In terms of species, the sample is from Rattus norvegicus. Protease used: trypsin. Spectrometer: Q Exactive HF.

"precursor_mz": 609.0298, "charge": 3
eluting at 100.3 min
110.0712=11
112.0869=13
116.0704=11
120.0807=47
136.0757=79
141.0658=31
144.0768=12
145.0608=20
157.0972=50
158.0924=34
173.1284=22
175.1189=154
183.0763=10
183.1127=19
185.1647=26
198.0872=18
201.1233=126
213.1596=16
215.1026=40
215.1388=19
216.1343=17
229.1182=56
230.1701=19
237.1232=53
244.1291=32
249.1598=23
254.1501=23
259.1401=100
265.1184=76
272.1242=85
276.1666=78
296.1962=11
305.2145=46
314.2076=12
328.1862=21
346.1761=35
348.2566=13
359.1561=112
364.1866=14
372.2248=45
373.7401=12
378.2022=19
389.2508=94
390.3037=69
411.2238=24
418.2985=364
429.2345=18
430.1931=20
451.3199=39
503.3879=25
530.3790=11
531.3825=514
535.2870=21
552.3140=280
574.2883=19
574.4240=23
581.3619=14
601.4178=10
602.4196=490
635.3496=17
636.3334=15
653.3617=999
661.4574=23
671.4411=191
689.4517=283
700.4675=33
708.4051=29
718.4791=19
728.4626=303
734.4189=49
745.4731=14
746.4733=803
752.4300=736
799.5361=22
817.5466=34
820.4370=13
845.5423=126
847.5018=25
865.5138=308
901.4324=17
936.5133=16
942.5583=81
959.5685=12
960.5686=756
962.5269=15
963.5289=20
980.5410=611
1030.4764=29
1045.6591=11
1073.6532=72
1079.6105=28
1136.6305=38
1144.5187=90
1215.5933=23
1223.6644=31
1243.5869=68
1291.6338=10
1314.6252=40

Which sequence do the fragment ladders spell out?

The precursor ion (m/z 609.0298, charge 3+) has a neutral mass of 1824.068 Da.

The y-ion series, read from the C-terminus, with a start of 19.018 (water plus a proton):
y1 175.1189: +156.1011 = R
y2 276.1666: +101.0477 = T
y3 389.2508: +113.0842 = L/I
y4 552.3140: +163.0632 = Y
y5 653.3617: +101.0477 = T
y6 752.4300: +99.0683 = V
y7 865.5138: +113.0838 = L/I
y8 980.5410: +115.0272 = D
y9 1079.6105: +99.0695 = V
y10 1136.6305: +57.0200 = G
y11 1223.6644: +87.0339 = S
The whole peptide (MH+) lies 601.41 above the last y ion, matching a gap of unknown composition

b series (read from the N-terminus; start 1.007, a proton):
b1 418.2985: +417.2912 = L/I with the terminal +304.21
b2 531.3825: +113.0840 = L/I
b3 602.4196: +71.0371 = A
b4 689.4517: +87.0321 = S
b5 746.4733: +57.0216 = G
b6 845.5423: +99.0690 = V
b7 960.5686: +115.0263 = D
b8 1073.6532: +113.0846 = L/I

The match is the peptide (tmtpro)-LLASGVDLVTYITR. Its calculated mass is 1824.068 Da. Note that the steps do not separate L from I.

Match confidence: 99%
Peaks accounted for: 112.0869 (imm. R-NH3) | 136.0757 (imm. Y) | 145.0608 (int. SG) | 157.0972 (int. GV) | 158.0924 (y(1)-NH3) | 173.1284 (int. VT-CO) | 175.1189 (y(1)) | 183.1127 (int. VT-H2O) | 185.1647 (int. LV-CO) | 201.1233 (int. VT) | 213.1596 (int. LV) | 215.1026 (int. VD) | 215.1388 (int. IT) | 229.1182 (int. DL) | 237.1232 (int. TY-CO) | 244.1291 (int. SGV) | 259.1401 (y(2)-NH3) | 265.1184 (int. TY) | 272.1242 (int. GVD) | 276.1666 (y(2)) | 296.1962 (int. LVT-H2O) | 305.2145 (whole tag) | 314.2076 (int. LVT) | 328.1862 (int. VDL) | 346.1761 (int. VTY-H2O) | 359.1561 (int. SGVD) | 364.1866 (int. VTY) | 372.2248 (y(3)-NH3) | 378.2022 (int. TYI) | 389.2508 (y(3)) | 390.3037 (a(1)) | 418.2985 (b(1)) | 429.2345 (int. DLVT) | 503.3879 (a(2)) | 531.3825 (b(2)) | 535.2870 (y(4)-NH3) | 552.3140 (y(4)) | 574.4240 (a(3)) | 602.4196 (b(3)) | 635.3496 (y(5)-H2O) | 636.3334 (y(5)-NH3) | 653.3617 (y(5)) | 661.4574 (a(4)) | 671.4411 (b(4)-H2O) | 689.4517 (b(4)) | 718.4791 (a(5)) | 728.4626 (b(5)-H2O) | 734.4189 (y(6)-H2O) | 746.4733 (b(5)) | 752.4300 (y(6)) | 817.5466 (a(6)) | 845.5423 (b(6)) | 847.5018 (y(7)-H2O) | 865.5138 (y(7)) | 942.5583 (b(7)-H2O) | 960.5686 (b(7)) | 962.5269 (y(8)-H2O) | 980.5410 (y(8)) | 1045.6591 (a(8)) | 1073.6532 (b(8)) | 1079.6105 (y(9)) | 1136.6305 (y(10)) | 1223.6644 (y(11))